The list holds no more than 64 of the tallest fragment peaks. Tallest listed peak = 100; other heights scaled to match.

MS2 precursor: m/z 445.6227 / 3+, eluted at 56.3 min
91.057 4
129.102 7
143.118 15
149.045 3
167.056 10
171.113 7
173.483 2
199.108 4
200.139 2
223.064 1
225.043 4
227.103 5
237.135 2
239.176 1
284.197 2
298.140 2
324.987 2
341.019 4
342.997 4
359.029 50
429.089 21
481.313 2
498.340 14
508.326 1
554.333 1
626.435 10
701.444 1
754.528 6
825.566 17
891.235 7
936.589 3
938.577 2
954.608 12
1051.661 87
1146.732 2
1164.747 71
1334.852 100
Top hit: GLLPEAKKPRLL (confidence 99%)
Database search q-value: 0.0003; Source protein: Integrator complex subunit 11 (INTS11, Q5TA45); Protein positions: 468-479; Neutral mass: 1333.846 Da
Peak annotations:
498.34	y4
626.44	y5
754.53	y6
825.57	y7
954.61	y8
1051.66	y9
1164.75	y10
171.11	b2
284.20	b3
481.31	y4-NH3
936.59	y8-H2O
1146.73	y10-H2O
143.12	a2
1334.85	precursor
199.11	PE-CO internal
200.14	AK internal
227.10	PE internal
298.14	PEA internal
554.33	PEAKK internal

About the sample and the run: Source species: Homo sapiens. Sample details: run type: fraction series; strain: SK-N-MC expressing HLA-A*02:01; material: cells; health: Ewing sarcoma; treatment: untreated; extract: HLA class I peptides (bb7.2 immunoprecipitation); fraction: 3. Digestion: none; peptides measured without protease treatment. MS used: Orbitrap Fusion.